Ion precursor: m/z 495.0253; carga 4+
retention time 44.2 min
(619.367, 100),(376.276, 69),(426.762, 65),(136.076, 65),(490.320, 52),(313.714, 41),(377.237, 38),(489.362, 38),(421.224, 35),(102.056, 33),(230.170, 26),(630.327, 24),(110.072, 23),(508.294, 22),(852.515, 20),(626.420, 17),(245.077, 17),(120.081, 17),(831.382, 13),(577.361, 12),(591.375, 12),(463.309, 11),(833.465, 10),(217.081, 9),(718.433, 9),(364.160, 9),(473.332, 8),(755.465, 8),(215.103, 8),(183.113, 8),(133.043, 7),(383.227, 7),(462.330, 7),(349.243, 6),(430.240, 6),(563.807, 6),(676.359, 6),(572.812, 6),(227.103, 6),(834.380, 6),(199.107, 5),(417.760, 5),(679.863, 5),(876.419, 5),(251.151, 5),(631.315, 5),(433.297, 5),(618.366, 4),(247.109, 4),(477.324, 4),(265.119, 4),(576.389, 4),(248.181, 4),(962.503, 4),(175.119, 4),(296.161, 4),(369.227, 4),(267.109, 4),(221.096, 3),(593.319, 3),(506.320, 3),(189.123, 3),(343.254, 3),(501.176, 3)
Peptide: (+229.16)-FLEVDEYPEHIK(+229.16), probability 99%
Formula: C87[13C]8H143N17[15N]2O26
Theoretical neutral mass: 1976.0661 Da
Precursor mass error: +3.0 ppm
Matched intensity: 81%
Ions assigned:
(619.367, 100) (b3),(376.276, 69) (y1),(426.762, 65) (y5^2),(136.076, 65) (imm(Y)),(490.320, 52) (b2),(313.714, 41) (y3^2),(377.237, 38) (b1),(489.362, 38) (y2),(421.224, 35) (?),(102.056, 33) (imm(E)),(230.170, 26) (whole tag),(630.327, 24) (y8^2),(110.072, 23) (imm(H)),(508.294, 22) (y6^2),(852.515, 20) (y5),(626.420, 17) (y3),(245.077, 17) (internal DE),(120.081, 17) (imm(F)),(831.382, 13) (?),(577.361, 12) (?),(591.375, 12) (a3),(463.309, 11) (?),(833.465, 10) (b5),(217.081, 9) (internal DE-CO),(718.433, 9) (b4),(364.160, 9) (internal PEH),(473.332, 8) (?),(755.465, 8) (y4),(215.103, 8) (internal VD),(183.113, 8) (?),(133.043, 7) (?),(383.227, 7) (?),(462.330, 7) (a2),(349.243, 6) (a1),(430.240, 6) (?),(563.807, 6) (y7-H2O^2),(676.359, 6) (?),(572.812, 6) (y7^2),(227.103, 6) (internal PE),(834.380, 6) (?),(199.107, 5) (internal PE-CO),(417.760, 5) (y5-H2O^2),(679.863, 5) (y9^2),(876.419, 5) (?),(251.151, 5) (internal HI),(631.315, 5) (?),(433.297, 5) (?),(618.366, 4) (?),(247.109, 4) (?),(477.324, 4) (?),(265.119, 4) (?),(576.389, 4) (?),(248.181, 4) (?),(962.503, 4) (b6),(175.119, 4) (?),(296.161, 4) (?),(369.227, 4) (y4-H2O^2),(267.109, 4) (internal EH),(221.096, 3) (?),(593.319, 3) (?),(506.320, 3) (?),(189.123, 3) (?),(343.254, 3) (?),(501.176, 3) (?)

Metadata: Organism: Rattus norvegicus. Conditions of this sample: material: adenohypophysis; multiplexed conditions: negative control and GnRH (gonadorelin) treated. The peptides result from digestion with trypsin. Instrument = Q Exactive HF; fragmentation = HCD.